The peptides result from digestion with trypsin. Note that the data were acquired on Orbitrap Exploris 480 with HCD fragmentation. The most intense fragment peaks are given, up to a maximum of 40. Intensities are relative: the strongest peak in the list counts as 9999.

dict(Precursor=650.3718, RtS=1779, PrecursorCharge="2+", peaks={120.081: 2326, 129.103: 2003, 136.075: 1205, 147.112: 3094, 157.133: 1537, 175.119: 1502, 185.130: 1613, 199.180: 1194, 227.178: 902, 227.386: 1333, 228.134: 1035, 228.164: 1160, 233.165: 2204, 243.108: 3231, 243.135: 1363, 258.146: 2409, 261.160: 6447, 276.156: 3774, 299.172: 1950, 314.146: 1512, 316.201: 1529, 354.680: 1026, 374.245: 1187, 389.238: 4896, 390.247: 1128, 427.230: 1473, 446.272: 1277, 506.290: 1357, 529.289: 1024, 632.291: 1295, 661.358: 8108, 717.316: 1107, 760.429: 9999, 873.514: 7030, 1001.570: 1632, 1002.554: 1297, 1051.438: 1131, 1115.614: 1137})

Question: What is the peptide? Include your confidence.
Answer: LANQLVSQTGLR
Est. probability: 99%

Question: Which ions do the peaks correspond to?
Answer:
157.133	a2
175.119	y1
185.130	b2
243.108	int(NQ)
299.172	b3
314.146	int(ANQ)
427.230	b4
446.272	y4
661.358	y6
760.429	y7
873.514	y8
1001.570	y9
1115.614	y10

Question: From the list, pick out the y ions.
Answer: y1, y4, y6, y7, y8, y9 and y10.

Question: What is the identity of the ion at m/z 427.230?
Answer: m/z: 427.230 | Ion: b4 | Description: the first 4 residues (LANQ), charge 1+